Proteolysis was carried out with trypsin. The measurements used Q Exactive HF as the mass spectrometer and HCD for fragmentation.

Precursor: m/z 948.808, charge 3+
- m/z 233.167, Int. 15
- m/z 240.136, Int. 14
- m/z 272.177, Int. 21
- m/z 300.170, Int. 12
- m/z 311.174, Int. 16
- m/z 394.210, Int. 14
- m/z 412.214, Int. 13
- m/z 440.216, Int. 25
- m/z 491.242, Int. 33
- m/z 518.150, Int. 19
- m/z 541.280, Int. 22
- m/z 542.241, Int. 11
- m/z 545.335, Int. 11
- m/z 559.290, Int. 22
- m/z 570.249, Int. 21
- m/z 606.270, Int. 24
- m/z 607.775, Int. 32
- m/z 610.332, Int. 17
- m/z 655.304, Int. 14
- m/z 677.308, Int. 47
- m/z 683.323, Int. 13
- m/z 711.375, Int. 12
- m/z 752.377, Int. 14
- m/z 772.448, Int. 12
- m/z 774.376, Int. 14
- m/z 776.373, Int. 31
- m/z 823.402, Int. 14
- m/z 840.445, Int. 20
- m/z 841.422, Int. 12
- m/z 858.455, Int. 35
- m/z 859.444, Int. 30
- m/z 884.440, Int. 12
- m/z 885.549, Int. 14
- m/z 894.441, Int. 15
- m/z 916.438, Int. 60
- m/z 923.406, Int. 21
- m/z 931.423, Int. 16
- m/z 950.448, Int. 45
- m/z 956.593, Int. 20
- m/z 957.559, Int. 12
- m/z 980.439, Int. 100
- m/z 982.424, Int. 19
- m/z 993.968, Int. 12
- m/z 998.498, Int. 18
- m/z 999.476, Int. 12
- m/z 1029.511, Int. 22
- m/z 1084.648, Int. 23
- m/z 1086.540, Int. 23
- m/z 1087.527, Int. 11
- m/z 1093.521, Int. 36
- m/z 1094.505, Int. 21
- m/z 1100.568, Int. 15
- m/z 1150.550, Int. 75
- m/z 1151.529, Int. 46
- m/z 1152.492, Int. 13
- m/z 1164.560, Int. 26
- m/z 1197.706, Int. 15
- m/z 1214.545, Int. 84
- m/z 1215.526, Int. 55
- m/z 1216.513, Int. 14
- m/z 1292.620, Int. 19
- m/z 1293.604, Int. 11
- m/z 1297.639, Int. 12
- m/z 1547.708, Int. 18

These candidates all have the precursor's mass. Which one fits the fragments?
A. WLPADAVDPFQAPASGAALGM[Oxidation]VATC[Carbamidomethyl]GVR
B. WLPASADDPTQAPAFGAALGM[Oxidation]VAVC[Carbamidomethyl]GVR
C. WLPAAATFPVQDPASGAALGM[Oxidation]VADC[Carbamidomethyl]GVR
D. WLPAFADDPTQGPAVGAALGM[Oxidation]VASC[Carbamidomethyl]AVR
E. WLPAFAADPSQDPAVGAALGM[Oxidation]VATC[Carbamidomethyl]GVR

C, i.e. WLPAAATFPVQDPASGAALGM[Oxidation]VADC[Carbamidomethyl]GVR. Matched b and y ions: 4 for A, 2 for B, 17 for C, 3 for D and 3 for E.

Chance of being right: 99%
Peak annotations: [(491.242, "y4"), (606.270, "y5"), (677.308, "y6"), (776.373, "y7"), (923.406, "y8"), (980.439, "y9"), (1093.521, "y10"), (1164.560, "y11"), (1292.620, "y13"), (1547.708, "y16"), (774.376, "y16 2+"), (993.968, "y20 2+"), (300.170, "b2"), (610.332, "b6"), (711.375, "b7"), (858.455, "b8"), (1297.639, "b12"), (916.438, "y9-CH4SO"), (840.445, "b8-H2O"), (272.177, "a2"), (240.136, "int(PAA)"), (311.174, "int(PAAA)"), (440.216, "int(PVQD)"), (559.290, "int(PAAATF)")]